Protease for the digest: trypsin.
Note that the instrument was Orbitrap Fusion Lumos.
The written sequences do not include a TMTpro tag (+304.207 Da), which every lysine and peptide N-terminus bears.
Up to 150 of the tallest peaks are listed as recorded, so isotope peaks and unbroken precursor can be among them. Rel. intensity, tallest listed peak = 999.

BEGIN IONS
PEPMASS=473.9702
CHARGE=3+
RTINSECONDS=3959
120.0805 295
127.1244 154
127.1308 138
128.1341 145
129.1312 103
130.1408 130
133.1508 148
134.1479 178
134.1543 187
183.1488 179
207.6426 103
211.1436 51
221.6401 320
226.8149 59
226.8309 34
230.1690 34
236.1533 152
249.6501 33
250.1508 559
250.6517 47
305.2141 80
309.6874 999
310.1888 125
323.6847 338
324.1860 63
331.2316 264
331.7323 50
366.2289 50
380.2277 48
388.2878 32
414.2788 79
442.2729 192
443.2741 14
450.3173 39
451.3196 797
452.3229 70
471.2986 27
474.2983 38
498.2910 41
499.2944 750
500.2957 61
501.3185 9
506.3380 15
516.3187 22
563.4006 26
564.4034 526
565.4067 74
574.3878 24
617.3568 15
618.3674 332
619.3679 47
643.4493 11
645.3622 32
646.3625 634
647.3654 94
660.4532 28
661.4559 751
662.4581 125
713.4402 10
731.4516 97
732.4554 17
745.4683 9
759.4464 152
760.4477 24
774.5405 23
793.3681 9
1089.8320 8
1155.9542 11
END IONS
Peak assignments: 451.3196 y1 | 661.4559 y3 | 499.2944 b2 | 646.3625 b3 | 250.1508 b2++ | 564.4034 y2 | 323.6847 b3++ | 618.3674 a3 | 221.6401 b1++ | 120.0805 imm F | 331.2316 y3++ | 442.2729 b1 | 134.1543 tag reporter | 183.1488 internal LP-CO | 134.1479 tag reporter | 127.1244 tag reporter | 759.4464 b4 | 133.1508 tag reporter | 128.1341 tag reporter | 127.1308 tag reporter | 130.1408 tag reporter | 662.4581 y3 isotope | 129.1312 tag reporter | 731.4516 a4 | 647.3654 b3 isotope | 305.2141 cleaved tag | 414.2788 a1 | 565.4067 y2 isotope | 452.3229 y1 isotope | 324.1860 b3++ isotope | 500.2957 b2 isotope | 211.1436 internal LP | 331.7323 y3++ isotope | 380.2277 b4++ | 250.6517 b2++ isotope | 619.3679 a3 isotope | 471.2986 a2 | 760.4477 b4 isotope | 774.5405 y4 | 732.4554 a4 isotope | 443.2741 b1 isotope | 643.4493 y3-H2O
Ranked matches:
1) HGFLPLK - 99%
Modified residues: only the fixed ones
Molecular formula: C56[13C]14H112N12[15N]4O14
Precursor error: -0.5 ppm
Matched intensity: 81%
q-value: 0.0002
Observed mass: 1418.889 Da